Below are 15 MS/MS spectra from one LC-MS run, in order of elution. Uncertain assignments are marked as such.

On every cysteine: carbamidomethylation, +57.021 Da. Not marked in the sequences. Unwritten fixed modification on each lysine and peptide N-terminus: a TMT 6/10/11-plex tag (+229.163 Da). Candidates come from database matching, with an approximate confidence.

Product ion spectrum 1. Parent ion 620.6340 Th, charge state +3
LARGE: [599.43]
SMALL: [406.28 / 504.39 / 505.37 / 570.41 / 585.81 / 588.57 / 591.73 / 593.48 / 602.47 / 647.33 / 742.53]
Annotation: nothing assigned
First choice: M(+15.99)FGGSGTSSRPSSNRS
How sure: about even
Close rivals: -

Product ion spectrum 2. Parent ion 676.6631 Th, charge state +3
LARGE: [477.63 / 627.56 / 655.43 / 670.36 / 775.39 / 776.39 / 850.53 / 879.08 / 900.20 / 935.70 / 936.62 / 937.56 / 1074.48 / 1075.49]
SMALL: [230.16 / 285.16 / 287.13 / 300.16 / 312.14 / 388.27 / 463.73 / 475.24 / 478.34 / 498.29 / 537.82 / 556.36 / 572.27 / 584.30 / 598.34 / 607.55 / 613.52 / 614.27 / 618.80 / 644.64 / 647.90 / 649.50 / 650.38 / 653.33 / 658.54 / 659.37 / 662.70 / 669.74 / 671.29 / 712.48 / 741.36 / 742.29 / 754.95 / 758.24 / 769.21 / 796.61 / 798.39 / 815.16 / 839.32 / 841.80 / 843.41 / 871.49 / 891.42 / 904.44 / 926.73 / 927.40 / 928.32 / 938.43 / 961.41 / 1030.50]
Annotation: nothing assigned
First choice: none found

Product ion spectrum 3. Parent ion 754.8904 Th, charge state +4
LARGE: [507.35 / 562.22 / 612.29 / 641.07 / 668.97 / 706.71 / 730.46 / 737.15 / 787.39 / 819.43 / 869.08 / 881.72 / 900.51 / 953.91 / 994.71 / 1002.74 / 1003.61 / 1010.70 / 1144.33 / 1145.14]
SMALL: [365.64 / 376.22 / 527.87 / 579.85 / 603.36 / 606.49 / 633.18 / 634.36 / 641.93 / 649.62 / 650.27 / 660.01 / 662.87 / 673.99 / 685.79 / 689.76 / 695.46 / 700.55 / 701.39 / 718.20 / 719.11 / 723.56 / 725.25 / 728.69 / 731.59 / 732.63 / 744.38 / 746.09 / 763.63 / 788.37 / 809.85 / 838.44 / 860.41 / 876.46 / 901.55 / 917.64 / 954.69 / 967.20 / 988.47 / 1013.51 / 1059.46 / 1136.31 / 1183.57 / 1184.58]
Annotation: nothing assigned
First choice: no confident match

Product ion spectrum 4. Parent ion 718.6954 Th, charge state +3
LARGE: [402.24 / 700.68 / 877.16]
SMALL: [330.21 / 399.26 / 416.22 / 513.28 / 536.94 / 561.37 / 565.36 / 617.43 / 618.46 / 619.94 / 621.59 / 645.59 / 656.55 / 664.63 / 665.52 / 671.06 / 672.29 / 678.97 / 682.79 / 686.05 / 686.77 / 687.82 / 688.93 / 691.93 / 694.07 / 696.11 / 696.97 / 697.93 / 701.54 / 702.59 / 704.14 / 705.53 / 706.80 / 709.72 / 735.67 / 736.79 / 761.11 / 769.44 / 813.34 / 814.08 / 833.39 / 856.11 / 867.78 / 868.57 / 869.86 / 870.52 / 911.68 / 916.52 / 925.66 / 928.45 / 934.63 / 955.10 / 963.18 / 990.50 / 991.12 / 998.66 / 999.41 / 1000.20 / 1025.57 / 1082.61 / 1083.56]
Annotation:
416.22 y4
928.45 y10
1025.57 y11
1082.61 y12
619.94 y13 2+
877.16 y19 2+
934.63 y20 2+
402.24 b2
617.43 b5
916.52 b8
813.34 b16 2+
869.86 b17 2+
704.14 y15-H2O 2+
618.46 b5 isotope
1083.56 y12 isotope
First choice: GDSGAP(+15.99)GERGPP(+15.99)GTAGIP(+15.99)GAR
How sure: more likely than not
Close rivals: -

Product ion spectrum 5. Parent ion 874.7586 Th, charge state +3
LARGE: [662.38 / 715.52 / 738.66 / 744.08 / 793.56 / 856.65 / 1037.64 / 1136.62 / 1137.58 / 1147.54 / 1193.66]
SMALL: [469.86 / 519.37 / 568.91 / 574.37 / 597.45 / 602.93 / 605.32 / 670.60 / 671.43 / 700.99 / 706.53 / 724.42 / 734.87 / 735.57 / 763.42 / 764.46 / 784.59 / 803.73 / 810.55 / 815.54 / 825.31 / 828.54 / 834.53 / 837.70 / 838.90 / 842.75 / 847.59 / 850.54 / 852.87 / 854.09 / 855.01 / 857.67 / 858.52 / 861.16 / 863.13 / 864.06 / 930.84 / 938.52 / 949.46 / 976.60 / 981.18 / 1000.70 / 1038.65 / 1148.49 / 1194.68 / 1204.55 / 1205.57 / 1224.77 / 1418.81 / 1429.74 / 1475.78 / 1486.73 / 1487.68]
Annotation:
605.32 y5
662.38 y6
763.42 y7
949.46 y9
1147.54 y11
574.37 y11 2+
1204.55 y12
602.93 y12 2+
1429.74 y14
715.52 y14 2+
1486.73 y15
744.08 y15 2+
793.56 y16 2+
976.60 y20 2+
671.43 b5
938.52 b8
1037.64 b9
519.37 b9 2+
1136.62 b10
568.91 b10 2+
1193.66 b11
1418.81 b13
1475.78 b14
738.66 b14 2+
837.70 b16 2+
981.18 b19 2+
1224.77 b24 2+
706.53 y14-H2O 2+
734.87 y15-H2O 2+
700.99 b13-H2O 2+
828.54 b16-H2O 2+
1000.70 b20-H2O 2+
764.46 y7 isotope
1038.65 b9 isotope
1137.58 b10 isotope
1148.49 y11 isotope
1194.68 b11 isotope
1205.57 y12 isotope
1487.68 y15 isotope
First choice: TGP(+15.99)P(+15.99)GPP(+15.99)GVVGPQGPTGETGPM(+15.99)GER
How sure: less likely
Close rivals: TGP(+15.99)P(+15.99)GPP(+15.99)GVVGPQGPTGETGP(+15.99)MGER, less likely
The doubt is over which residue is modified.

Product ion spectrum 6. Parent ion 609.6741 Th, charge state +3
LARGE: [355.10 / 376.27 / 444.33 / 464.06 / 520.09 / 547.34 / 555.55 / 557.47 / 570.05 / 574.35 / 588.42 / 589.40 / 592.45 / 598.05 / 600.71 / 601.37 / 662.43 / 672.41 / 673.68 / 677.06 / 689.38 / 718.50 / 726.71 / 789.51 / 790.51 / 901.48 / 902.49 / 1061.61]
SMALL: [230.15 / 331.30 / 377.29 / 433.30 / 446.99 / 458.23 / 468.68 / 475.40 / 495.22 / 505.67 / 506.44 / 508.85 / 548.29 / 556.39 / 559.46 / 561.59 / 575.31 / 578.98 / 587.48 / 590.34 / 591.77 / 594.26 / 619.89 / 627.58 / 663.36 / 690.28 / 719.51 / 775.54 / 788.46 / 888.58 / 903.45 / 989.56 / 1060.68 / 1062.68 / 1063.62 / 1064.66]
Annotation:
376.27 y1
475.40 y2
589.40 y3
718.50 y4
789.51 y5
464.06 y6 2+
570.05 y8 2+
627.58 y9 2+
331.30 b1
574.35 b3
689.38 b4
788.46 b5
901.48 b6
555.55 b8 2+
619.89 b9 2+
677.06 b10 2+
726.71 b11 2+
520.09 b7 2+ or y7 2+
377.29 y1 isotope
590.34 y3 isotope
690.28 b4 isotope
719.51 y4 isotope
790.51 y5 isotope
First choice: TQN(+0.98)DVLHAENVK
How sure: more likely than not
Close rivals: TQ(+0.98)NDVLHAENVK, less likely
The doubt is over which residue is modified.
From protein: Radixin (Rdx, P26043)
Location: 545-556
Taxon: Mus musculus

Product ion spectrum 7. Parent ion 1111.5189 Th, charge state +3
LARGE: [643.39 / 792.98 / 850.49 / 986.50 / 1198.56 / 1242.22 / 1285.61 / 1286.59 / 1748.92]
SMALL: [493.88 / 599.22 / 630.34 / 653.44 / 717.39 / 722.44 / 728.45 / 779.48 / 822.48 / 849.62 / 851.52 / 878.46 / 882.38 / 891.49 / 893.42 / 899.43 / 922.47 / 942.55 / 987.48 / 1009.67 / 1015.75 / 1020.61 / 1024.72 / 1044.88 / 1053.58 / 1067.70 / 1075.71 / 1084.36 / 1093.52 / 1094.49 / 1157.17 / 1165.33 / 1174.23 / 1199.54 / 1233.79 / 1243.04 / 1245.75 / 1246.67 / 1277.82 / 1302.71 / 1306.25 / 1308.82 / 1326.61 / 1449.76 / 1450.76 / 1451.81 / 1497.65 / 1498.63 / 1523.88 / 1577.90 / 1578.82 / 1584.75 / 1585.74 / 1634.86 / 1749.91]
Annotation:
630.34 y6
717.39 y7
986.50 y10
493.88 y10 2+
1285.61 y13
643.39 y13 2+
1584.75 y16
792.98 y16 2+
878.46 y18 2+
942.55 y19 2+
1044.88 y21 2+
1157.17 y23 2+
1242.22 y25 2+
1277.82 y26 2+
1306.25 y27 2+
722.44 b6
779.48 b7
850.49 b8
1020.61 b10
1245.75 b12
1302.71 b13
1449.76 b14
1577.90 b15
1634.86 b16
1748.92 b17
1024.72 b20 2+
1174.23 b23 2+
1308.82 b26 2+
922.47 b18-H2O 2+
822.48 a8
1015.75 b20-H2O 2+ or y20 2+
851.52 b8 isotope
987.48 y10 isotope
1246.67 b12 isotope
1286.59 y13 isotope
1450.76 b14 isotope
1578.82 b15 isotope
1585.74 y16 isotope
1749.91 b17 isotope
First choice: GPP(+15.99)GPAGAP(+15.99)GPQGFQGNP(+15.99)GEP(+15.99)GEP(+15.99)GVSGPMGP(+15.99)R
How sure: less likely
Close rivals: -

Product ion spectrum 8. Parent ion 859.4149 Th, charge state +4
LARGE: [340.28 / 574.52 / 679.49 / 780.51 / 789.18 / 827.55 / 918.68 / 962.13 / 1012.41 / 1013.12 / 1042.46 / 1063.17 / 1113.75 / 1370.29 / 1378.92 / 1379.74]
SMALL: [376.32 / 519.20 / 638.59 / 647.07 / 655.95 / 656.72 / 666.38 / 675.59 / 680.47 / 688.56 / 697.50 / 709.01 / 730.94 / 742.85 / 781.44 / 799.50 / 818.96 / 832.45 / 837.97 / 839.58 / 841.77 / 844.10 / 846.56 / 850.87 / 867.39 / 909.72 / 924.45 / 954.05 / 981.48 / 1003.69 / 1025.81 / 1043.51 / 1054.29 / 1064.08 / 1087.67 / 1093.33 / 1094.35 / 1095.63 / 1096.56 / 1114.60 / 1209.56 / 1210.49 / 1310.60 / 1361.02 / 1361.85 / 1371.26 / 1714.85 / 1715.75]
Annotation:
376.32 y1
679.49 y3
340.28 y3 2+
789.18 y12 2+
574.52 y14 3+
918.68 y15 2+
962.13 y16 2+
1012.41 y17 2+
675.59 y17 3+
1063.17 y18 2+
742.85 y19 3+
818.96 y21 3+
837.97 y22 3+
1025.81 y28 3+
519.20 b3
666.38 b4
780.51 b5
867.39 b6
924.45 b7
981.48 b8
1095.63 b9
1209.56 b10
1310.60 b11
655.95 b11 2+
1714.85 b15
1378.92 b26 2+
1087.67 y7-NH3
909.72 y15-H2O 2+
1003.69 y17-H2O 2+
1054.29 y18-H2O 2+
1113.75 y19 2+ or b21-H2O 2+
680.47 y3 isotope
781.44 b5 isotope
1096.56 b9 isotope
1210.49 b10 isotope
1715.75 b15 isotope
First choice: MTGFNSGGNNTTTSN(+0.98)GSPSSNSGRPDFRK
How sure: more likely than not
Close rivals: MTGFNSGGNNTTTSNGSPSSN(+0.98)SGRPDFRK, less likely
The doubt is over which residue is modified.
From protein: Keratin, type I cytoskeletal 13 (Krt13, P08730)
Location: 408-436
Taxon: Mus musculus

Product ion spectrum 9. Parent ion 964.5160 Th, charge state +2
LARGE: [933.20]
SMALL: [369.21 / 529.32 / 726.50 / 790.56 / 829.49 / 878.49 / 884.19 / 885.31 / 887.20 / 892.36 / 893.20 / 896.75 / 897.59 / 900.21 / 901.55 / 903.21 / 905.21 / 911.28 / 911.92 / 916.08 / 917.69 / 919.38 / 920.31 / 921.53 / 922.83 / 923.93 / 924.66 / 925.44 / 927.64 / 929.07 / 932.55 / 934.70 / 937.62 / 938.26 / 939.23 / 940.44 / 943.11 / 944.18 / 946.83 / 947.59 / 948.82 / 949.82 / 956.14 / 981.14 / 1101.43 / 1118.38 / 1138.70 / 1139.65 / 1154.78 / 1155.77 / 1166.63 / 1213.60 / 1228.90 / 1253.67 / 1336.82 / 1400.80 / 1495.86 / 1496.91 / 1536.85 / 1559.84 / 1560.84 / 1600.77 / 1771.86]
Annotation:
369.21 y3
1138.70 y10
529.32 b3
790.56 b5
First choice: VAEM(+15.99)NPNVNVFVPPR
How sure: less likely
Close rivals: -

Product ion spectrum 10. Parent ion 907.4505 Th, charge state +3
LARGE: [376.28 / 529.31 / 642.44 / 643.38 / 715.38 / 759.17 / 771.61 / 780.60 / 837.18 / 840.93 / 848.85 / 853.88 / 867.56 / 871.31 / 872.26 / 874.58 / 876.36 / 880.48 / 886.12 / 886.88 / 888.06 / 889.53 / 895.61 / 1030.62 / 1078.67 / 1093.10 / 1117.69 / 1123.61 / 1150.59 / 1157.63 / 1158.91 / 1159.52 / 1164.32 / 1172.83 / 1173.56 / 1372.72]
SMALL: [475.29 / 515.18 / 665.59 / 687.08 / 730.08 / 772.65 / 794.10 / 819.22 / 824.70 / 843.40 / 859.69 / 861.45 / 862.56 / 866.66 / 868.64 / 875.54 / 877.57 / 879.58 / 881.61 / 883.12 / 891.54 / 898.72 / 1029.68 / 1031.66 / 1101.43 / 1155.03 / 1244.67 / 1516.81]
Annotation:
376.28 y1
475.29 y2
665.59 y3
780.60 y4
867.56 y5
1030.62 y6
1117.69 y7
529.31 b3
642.44 b4
771.61 b5
1029.68 b7
1157.63 b8
1244.67 b9
1372.72 b10
687.08 b10 2+
715.38 b11 2+
1516.81 b12
759.17 b12 2+
1123.61 b18 2+
1172.83 b19 2+
730.08 y11-H2O 2+
837.18 b14-H2O 2+
1164.32 b19-H2O 2+
772.65 b5 isotope
868.64 y5 isotope
1031.66 y6 isotope
First choice: VAELEEEQSQGSSSYSDW(+3.99)VK
How sure: highly likely
Close rivals: -
Calculated monoisotopic mass: 2719.3230 Da
From protein: Microtubule-associated protein 1A (Map1a, Q9QYR6)
Location: 106-125
Taxon: Mus musculus

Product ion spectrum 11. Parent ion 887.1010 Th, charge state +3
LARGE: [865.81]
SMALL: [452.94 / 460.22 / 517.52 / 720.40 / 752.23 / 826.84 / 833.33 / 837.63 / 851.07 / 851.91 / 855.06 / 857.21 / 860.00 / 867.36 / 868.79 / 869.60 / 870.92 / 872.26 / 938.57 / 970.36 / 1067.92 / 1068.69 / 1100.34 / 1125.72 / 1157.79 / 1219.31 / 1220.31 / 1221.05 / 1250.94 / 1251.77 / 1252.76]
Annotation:
452.94 y6 2+
752.23 y11 2+
1100.34 y16 2+
460.22 b2
868.79 b12-H2O 2+
First choice: DDMEM(+15.99)CELNLEETGLTRK at M+1
How sure: more likely than not
Close rivals: DDM(+15.99)EMCELNLEETGLTRK at M+1, less likely
The doubt is over which residue is modified.

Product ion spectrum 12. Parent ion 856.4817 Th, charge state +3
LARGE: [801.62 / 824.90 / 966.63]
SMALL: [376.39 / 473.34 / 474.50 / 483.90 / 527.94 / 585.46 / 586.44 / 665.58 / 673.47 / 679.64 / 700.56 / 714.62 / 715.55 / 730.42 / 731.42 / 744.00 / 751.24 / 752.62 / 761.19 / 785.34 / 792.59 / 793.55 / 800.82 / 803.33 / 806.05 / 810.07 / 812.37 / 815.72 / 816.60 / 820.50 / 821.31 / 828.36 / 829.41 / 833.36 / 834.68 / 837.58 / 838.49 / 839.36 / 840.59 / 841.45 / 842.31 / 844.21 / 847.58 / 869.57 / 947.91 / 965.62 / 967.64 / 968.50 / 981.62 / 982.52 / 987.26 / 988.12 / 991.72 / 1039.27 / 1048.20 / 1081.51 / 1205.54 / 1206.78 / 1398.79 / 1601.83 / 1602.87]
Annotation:
473.34 y2
673.47 y4
869.57 y6
966.63 y7
483.90 y7 2+
1398.79 y11
700.56 b2
527.94 b5 2+
585.46 b6 2+
744.00 b9 2+
1601.83 b10
801.62 b10 2+
991.72 b14 2+
1048.20 b15 2+
982.52 b14-H2O 2+
474.50 y2 isotope
967.64 y7 isotope
1602.87 b10 isotope
First choice: LKPQEN(+0.98)GMEDPPVSLPK
How sure: highly likely
Close rivals: -
Calculated monoisotopic mass: 2566.4285 Da
From protein: Nucleolar protein 56 (Nop56, Q9D6Z1)
Location: 484-500
Taxon: Mus musculus

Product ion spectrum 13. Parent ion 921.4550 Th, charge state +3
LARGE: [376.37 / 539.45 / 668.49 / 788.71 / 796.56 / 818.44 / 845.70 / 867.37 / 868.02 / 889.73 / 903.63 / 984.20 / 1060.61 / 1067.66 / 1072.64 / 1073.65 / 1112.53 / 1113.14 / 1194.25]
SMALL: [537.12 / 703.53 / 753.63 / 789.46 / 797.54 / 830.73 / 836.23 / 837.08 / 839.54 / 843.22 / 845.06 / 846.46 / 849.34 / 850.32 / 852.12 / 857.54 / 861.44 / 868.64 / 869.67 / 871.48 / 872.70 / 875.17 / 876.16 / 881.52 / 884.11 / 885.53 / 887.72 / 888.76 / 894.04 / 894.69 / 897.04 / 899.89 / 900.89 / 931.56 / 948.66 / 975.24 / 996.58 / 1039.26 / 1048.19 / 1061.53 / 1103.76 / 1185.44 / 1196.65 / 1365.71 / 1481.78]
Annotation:
376.37 y1
539.45 y2
668.49 y3
796.56 y4
867.37 y5
996.58 y6
1067.66 y7
1196.65 y8
852.12 y12 2+
703.53 b5
818.44 b6
931.56 b7
1060.61 b8
1365.71 b10
884.11 b14 2+
948.66 b15 2+
984.20 b16 2+
1048.19 b17 2+
1112.53 b18 2+
1194.25 b19 2+
839.54 b13-H2O 2+
875.17 b14-H2O 2+
975.24 b16-H2O 2+
1039.26 b17-H2O 2+
1103.76 b18-H2O 2+
903.63 a7
797.54 y4 isotope
1061.53 b8 isotope
First choice: TATSLDLEW(+3.99)DNSEAEAQEYK
How sure: highly likely
Close rivals: -
Calculated monoisotopic mass: 2761.3336 Da
From protein: Tenascin-R (Tnr, Q8BYI9)
Location: 606-625
Taxon: Mus musculus

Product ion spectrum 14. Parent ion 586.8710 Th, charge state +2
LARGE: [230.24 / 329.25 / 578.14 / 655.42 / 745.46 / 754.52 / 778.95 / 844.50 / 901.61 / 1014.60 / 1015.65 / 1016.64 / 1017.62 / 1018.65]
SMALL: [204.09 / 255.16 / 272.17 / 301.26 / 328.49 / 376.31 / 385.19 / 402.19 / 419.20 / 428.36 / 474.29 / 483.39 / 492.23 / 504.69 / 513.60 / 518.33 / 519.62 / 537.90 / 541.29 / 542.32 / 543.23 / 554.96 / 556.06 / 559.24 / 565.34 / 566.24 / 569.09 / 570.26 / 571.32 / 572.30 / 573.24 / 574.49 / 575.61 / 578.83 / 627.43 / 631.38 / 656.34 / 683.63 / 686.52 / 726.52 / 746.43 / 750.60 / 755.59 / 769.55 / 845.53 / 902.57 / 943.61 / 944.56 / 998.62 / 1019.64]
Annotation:
272.17 y2
419.20 y3
518.33 y4
631.38 y5
745.46 y6
844.50 y7
329.25 b1
428.36 b2
542.32 b3
655.42 b4
754.52 b5
901.61 b6
998.62 b7
255.16 y2-NH3
402.19 y3-NH3
301.26 a1
627.43 a4
726.52 a5
578.14 precursor-H2O 2+
543.23 b3 isotope
656.34 b4 isotope
746.43 y6 isotope
755.59 b5 isotope
845.53 y7 isotope
902.57 b6 isotope
First choice: VVNLVFPR
How sure: almost certain
Close rivals: -
Calculated monoisotopic mass: 1171.7280 Da
From protein: Transmembrane glycoprotein NMB (Gpnmb, Q99P91)
Location: 97-104
Taxon: Mus musculus

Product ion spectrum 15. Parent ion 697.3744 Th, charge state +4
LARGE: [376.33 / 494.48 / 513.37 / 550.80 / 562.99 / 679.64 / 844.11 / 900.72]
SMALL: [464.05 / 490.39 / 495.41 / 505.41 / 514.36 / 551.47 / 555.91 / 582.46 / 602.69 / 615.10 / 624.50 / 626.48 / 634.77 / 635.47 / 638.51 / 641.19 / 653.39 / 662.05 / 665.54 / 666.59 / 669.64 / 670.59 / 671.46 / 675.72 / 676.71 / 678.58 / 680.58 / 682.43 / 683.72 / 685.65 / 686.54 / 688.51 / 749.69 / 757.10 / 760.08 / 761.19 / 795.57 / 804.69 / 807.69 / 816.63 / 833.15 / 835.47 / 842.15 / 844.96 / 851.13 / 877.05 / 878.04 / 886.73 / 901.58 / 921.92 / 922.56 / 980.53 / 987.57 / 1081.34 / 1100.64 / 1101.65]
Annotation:
376.33 y1
513.37 y2
626.48 y3
816.63 y4
760.08 y11 2+
795.57 y12 2+
844.11 y13 2+
900.72 y14 2+
987.57 b6
494.48 b6 2+
1100.64 b7
757.10 b11 2+
807.69 b12 2+
851.13 b13 2+
886.73 b14 2+
921.92 b15 2+
1081.34 b17 2+
842.15 b13-H2O 2+
505.41 a2
514.36 y2 isotope
1101.65 b7 isotope
First choice: RFPLEDIPADETSAAQW(+3.99)LHK
How sure: highly likely
Close rivals: -
Calculated monoisotopic mass: 2785.4805 Da
From protein: 1-acyl-sn-glycerol-3-phosphate acyltransferase gamma (Agpat3, Q9D517)
Location: 257-276
Taxon: Mus musculus

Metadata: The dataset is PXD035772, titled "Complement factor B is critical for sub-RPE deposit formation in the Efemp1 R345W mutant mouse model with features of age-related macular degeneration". Taxon: Mus musculus. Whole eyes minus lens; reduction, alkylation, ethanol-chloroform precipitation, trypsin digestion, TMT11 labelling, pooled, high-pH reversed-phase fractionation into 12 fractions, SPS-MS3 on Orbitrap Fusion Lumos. The digest was prepared with trypsin. Spectra from Orbitrap Fusion Lumos, fragmentation method CID. Fragments were measured at unit resolution, so match them within 0.5 m/z.